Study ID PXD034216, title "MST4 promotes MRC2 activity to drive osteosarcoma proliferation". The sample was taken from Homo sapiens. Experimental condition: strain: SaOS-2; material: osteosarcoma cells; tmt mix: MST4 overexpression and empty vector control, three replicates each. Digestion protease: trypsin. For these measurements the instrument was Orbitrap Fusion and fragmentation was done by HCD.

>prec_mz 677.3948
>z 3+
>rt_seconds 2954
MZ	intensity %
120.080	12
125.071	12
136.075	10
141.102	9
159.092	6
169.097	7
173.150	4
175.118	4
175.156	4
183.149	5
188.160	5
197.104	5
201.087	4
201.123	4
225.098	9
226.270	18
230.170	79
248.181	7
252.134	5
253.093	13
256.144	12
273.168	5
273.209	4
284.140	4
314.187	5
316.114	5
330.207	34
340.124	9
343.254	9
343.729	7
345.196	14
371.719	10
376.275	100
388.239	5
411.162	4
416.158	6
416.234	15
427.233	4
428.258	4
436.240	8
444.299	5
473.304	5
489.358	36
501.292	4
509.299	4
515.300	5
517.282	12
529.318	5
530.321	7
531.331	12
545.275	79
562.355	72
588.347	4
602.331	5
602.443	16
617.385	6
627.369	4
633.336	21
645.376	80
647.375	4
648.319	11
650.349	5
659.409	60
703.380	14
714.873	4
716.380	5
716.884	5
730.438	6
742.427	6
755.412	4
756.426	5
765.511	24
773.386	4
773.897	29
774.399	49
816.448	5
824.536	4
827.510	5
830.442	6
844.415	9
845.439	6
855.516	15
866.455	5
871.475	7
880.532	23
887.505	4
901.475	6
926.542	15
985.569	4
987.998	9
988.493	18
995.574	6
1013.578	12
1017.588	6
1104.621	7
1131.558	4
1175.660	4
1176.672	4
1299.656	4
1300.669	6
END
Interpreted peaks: y1+ +K[TMT6plex] = 376.275, y2+ +L = 489.358, y3+ +I = 602.443, y4+ +Y = 765.511, y5+ +D = 880.532, y6+ +H = 1017.588, y6++ = 509.299, y7+ +S = 1104.621, y8+ +A = 1175.660, b1+ +[TMT6plex]-L = 343.254, b2+ +T = 444.299, b3+ +S = 531.331, b4+ +N = 645.376, b5+ +P = 742.427, b6+ +L = 855.516, b7+ +A = 926.542, b8+ +S = 1013.578, b10++ +HD = 633.336, b11++ +Y = 714.873, b4-H2O+ = 627.369, b8-H2O+ = 995.574, a4+ = 617.385, internal SHD = 340.124, internal ASHD = 411.162, internal HDY = 416.158, Imm-Y = 136.075, cleaved tag = 230.170, y8+ 13C = 1176.672
Proposed peptides:
#1 [TMT6plex]-LTSNPLASHDYILK[TMT6plex] (prob. 99%)
Formula: C87[13C]8H154N20[15N]2O26
Precursor error: +0.6 ppm
Explained intensity: 41%
From protein: Endoplasmic reticulum-Golgi intermediate compartment protein 1 (ERGIC1, Q969X5)